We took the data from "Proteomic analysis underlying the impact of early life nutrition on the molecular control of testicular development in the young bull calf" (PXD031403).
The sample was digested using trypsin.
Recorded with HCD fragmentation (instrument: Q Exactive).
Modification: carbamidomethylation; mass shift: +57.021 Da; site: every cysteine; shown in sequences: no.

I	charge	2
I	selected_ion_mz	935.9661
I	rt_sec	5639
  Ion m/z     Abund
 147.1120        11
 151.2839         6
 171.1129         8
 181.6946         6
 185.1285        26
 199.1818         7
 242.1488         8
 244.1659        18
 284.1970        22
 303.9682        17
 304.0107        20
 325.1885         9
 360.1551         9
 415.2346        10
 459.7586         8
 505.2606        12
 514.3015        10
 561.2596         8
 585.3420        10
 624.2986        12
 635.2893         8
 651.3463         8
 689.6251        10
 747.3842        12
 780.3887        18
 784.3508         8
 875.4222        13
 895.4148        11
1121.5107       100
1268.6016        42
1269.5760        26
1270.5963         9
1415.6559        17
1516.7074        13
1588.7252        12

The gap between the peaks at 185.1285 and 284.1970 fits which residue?
Spacing 99.0685 -> valine (V), residue mass 99.0684.

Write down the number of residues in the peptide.
Residue count: 17.

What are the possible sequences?
IAVATFFPEDGVSDFQK
Certainty: 0.99

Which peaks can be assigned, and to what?
y1 at 147.1120 | int AV at 171.1129 | b2 at 185.1285 | int AVA at 242.1488 | b3 at 284.1970 | y10++ at 561.2596 | b6-H2O at 585.3420 | y5 at 624.2986 | y7 at 780.3887 | y8 at 895.4148 | y10 at 1121.5107 | y12 at 1415.6559 | y13 at 1516.7074

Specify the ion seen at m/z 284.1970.
At m/z 284.1970: b3, corresponding to the first 3 residues (IAV), charge 1+.

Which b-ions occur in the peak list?
b2 and b3.

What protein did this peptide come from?
Threonine synthase like 1 (THNSL1, A0AAA9T2U9), residues 401 to 417.